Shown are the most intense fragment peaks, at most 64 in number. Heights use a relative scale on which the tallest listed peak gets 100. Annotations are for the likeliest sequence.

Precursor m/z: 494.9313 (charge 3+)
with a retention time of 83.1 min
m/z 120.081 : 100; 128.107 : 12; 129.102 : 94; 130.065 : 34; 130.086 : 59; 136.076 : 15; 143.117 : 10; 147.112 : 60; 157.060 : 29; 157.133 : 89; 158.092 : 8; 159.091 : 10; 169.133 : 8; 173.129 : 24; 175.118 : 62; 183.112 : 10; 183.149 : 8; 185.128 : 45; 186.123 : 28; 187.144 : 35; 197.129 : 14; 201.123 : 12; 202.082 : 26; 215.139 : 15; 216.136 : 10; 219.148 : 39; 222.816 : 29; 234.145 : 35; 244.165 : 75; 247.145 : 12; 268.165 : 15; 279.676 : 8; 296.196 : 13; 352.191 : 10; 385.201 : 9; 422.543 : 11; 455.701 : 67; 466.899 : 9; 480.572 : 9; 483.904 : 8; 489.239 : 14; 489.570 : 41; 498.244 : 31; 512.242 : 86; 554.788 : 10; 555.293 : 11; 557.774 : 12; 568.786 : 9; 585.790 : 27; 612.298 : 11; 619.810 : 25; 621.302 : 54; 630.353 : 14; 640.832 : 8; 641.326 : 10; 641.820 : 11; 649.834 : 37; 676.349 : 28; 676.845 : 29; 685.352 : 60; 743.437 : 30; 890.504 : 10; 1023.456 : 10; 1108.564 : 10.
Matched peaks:
- 147.112: y1 +K
- 234.145: y2 +S
- 557.774: y9++
- 649.834: y11++ +AL
- 685.352: y12++ +A
- 185.128: b2 +LA
- 129.102: y1-H2O
- 130.086: y1-NH3
- 216.136: y2-H2O
- 640.832: y11-H2O++
- 641.326: y11-NH3++
- 676.349: y12-H2O++
- 676.845: y12-NH3++
- 157.133: a2
- 136.076: imm(Y)
ID: LAALPNIYELISK, carrying a calcium ion in place of two protons (+37.947 Da) at an undetermined site (prob. 40%); else LKALDESHNQSLK (prob. 25%)

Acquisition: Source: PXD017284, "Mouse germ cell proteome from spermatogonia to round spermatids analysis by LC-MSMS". organism=Mus musculus. Sample conditions: material: male germ cells; fraction: fraction 5. The peptides come from proteins digested with trypsin. Instrument and fragmentation method: Q Exactive HF, HCD.